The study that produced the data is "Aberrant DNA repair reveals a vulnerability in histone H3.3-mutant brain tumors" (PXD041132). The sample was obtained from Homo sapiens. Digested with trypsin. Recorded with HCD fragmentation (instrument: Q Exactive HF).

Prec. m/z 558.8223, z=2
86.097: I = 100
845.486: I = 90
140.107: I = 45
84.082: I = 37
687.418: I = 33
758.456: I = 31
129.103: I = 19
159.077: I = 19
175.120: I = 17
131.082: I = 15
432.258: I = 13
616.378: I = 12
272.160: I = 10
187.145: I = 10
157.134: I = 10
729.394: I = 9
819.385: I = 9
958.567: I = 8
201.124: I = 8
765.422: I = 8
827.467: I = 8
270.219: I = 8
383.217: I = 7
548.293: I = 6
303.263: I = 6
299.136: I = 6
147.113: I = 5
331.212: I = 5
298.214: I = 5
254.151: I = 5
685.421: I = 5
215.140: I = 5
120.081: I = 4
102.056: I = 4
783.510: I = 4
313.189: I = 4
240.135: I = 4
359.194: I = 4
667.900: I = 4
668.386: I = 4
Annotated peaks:
Imm-L/I	86.097
y(8)	845.486
y(6)	687.418
y(7)	758.456
b(2)	159.077
y(1)	175.120
a(2)	131.082
y(4)	432.258
y(5)	616.378
b(3)	272.160
y(9)	958.567
int. IS	201.124
y(3)	331.212
b(3)-H2O	254.151
b(4)	359.194
What it could be: {"SAISAAK[Propionyl]TGVR": 0.90}
Modified residues: propionylation on K7 | Molecular formula: C47H85N15O16 | Monoisotopic mass: 1115.6299 Da | Share of listed intensity explained: 61% | Cleavages seen: 8 of 10 | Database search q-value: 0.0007 | Protein: Nucleolar and spindle-associated protein 1 (NUSAP1, Q9BXS6) | Residues: 273-283 | Measured neutral mass: 1115.630 Da | Residues the ladder does not order: S1-A2, G9-V10